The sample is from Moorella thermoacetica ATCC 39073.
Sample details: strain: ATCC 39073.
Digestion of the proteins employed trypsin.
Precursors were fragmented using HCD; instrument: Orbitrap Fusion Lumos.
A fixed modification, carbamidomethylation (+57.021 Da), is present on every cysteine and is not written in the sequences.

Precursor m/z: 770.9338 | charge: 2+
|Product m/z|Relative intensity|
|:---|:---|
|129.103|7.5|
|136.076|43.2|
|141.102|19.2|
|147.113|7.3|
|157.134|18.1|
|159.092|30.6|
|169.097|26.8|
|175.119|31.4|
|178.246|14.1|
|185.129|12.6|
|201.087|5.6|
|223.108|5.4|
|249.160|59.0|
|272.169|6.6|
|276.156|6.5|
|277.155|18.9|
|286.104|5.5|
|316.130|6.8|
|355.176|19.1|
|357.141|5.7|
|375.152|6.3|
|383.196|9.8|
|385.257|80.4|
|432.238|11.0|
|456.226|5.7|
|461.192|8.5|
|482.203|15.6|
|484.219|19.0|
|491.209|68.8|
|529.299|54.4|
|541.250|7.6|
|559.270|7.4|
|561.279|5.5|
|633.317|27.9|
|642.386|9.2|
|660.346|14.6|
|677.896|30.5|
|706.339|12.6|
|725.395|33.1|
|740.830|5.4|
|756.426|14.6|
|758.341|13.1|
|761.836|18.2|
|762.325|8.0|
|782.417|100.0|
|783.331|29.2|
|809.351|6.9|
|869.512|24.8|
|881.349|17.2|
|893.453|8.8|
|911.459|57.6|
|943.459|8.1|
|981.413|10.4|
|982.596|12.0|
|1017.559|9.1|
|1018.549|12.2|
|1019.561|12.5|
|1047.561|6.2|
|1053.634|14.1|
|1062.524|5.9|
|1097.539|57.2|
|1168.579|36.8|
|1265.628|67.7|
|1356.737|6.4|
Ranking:
- ALSSEAIINLPGVEK [45%]
- ALSSEALINLPGVEK [45%]
Fragment assignments, taking the likeliest candidate: y5 529.299; y8 869.512; a2 157.134; y7 756.426; y10 1053.634; b2 185.129; y9 982.596; y6 642.386; y1-H2O 129.103; b6 559.270; y1 147.113; y2 276.156; y13 1356.737
Probable second peptide in the scan: YIPAWEGPQDPLR (2+, m/z 771.39): y1 175.119; b2 277.155; y3 385.257; y6 725.395; y7 782.417; y8 911.459; y9 1097.539; y10 1168.579; y11 1265.628